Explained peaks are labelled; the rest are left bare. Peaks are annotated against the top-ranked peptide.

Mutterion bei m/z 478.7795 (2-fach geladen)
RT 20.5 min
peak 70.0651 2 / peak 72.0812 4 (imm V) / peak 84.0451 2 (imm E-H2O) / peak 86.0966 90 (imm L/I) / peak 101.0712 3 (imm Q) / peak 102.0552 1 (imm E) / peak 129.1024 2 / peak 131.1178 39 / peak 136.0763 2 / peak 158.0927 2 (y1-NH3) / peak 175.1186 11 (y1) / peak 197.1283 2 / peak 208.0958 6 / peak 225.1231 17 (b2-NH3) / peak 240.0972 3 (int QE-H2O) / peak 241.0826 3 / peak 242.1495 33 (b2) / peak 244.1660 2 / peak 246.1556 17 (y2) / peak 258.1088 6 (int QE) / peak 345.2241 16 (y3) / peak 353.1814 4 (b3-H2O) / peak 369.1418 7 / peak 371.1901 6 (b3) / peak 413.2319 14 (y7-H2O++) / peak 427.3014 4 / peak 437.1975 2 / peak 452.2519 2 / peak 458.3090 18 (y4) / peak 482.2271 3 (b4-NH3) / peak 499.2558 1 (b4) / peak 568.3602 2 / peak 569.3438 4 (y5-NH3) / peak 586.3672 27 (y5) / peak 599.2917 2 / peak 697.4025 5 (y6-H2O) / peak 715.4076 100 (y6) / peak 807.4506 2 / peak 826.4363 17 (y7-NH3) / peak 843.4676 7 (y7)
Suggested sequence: LQEQLVAR
Reliability: confident
PTMs: none; Formula: C41H73N13O13; Theoretical neutral mass: 955.5451 Da; Precursor error: -0.7 ppm; Intensity explained: 84%; Protein match: Carnitine O-acetyltransferase, mitochondrial (SMACR_01845, A0A8S9A5W8); Residues: 113-120; Protein's organism: Sordaria macrospora; Observed mass: 955.544 Da

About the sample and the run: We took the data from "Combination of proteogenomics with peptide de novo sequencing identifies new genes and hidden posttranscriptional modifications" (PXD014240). The biological material was derived from Sordaria macrospora. Conditions of this sample: strain: R19027 (wild type); genotype: wild type; genome: PRJNA391581; material: mycelium; time: 7 days; medium: BMM liquid medium; method: trypsin digestion, pH 8. Protease used: trypsin.